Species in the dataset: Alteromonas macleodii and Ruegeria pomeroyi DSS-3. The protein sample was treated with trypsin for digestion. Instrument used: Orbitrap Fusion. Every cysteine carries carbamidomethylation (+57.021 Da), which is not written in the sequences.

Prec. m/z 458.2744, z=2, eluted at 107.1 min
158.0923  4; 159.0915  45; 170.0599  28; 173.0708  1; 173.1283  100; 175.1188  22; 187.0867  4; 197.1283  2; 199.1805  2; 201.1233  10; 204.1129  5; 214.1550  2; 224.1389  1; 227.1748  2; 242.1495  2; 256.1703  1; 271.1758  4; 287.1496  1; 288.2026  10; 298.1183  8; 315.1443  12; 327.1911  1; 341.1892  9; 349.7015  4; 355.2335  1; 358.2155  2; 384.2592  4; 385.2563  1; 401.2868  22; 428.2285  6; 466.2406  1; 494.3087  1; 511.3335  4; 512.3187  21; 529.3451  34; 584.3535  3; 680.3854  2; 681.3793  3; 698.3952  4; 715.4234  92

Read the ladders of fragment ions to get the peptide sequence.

The 2+ precursor at m/z 458.2744 corresponds to a neutral mass of 914.534 Da.

y ions read from the C-terminal end; the starting point is water plus a proton (19.018):
y1 175.1188: +156.1010 = R
y2 288.2026: +113.0838 = L/I
y3 401.2868: +113.0842 = L/I
y4 529.3451: +128.0583 = Q
y5 715.4234: +186.0783 = W
Spacing between the final y ion and MH+: 200.12 = a gap that may be L/I + S, or T + V (this step gives no order)

What the steps support is (200.12 Da)WQLLR; they leave the rest open. Mass does not tell L from I, so L stands for either.

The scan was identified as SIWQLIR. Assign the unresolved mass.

- SI: calculated 200.116, observed 200.12
Its calculated mass is 914.534 Da, and the precursor gives 914.534.

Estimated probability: 0.99
Fragment ions: 175.1188: y1; 288.2026: y2; 401.2868: y3; 529.3451: y4; 715.4234: y5; 358.2155: y5++; 201.1233: b2; 158.0923: y1-NH3; 271.1758: y2-NH3; 384.2592: y3-NH3; 511.3335: y4-H2O; 512.3187: y4-NH3; 698.3952: y5-NH3; 349.7015: y5-NH3++; 173.1283: a2; 199.1805: internal LI-CO; 214.1550: internal QL-CO; 227.1748: internal LI; 242.1495: internal QL; 287.1496: internal WQ-CO; 315.1443: internal WQ; 355.2335: internal QLI; 428.2285: internal IWQ; 159.0915: W immonium